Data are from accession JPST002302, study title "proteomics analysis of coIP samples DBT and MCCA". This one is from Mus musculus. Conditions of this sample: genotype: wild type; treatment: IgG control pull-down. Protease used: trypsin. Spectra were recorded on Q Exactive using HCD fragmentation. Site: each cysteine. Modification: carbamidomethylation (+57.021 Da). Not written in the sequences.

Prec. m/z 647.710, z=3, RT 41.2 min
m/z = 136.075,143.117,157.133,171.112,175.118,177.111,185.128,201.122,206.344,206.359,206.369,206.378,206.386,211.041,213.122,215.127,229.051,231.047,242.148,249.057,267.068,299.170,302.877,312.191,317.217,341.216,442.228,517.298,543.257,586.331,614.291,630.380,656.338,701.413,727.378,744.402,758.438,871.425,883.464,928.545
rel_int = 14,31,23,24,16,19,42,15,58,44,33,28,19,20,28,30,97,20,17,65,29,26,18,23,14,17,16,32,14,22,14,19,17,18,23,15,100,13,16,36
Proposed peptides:
#1 LANFGGLAVGLGIGALAEVAK | 90%
Modifications: none
Elemental formula: C89H149N23O25
Calculated mass: 1940.1095 Da
Cleavages seen: 9 of 20
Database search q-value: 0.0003
Protein's organism: Mus musculus
Peaks accounted for: 317.217 y3, 517.298 y5, 630.380 y6, 701.413 y7, 758.438 y8, 928.545 y10, 586.331 y19(3+), 185.128 b2, 299.170 b3, 744.402 b8, 201.122 y2-NH3, 543.257 b6-NH3, 656.338 b7-NH3, 727.378 b8-NH3, 883.464 b10-NH3, 157.133 a2, 242.148 int GLA, 341.216 int GLAV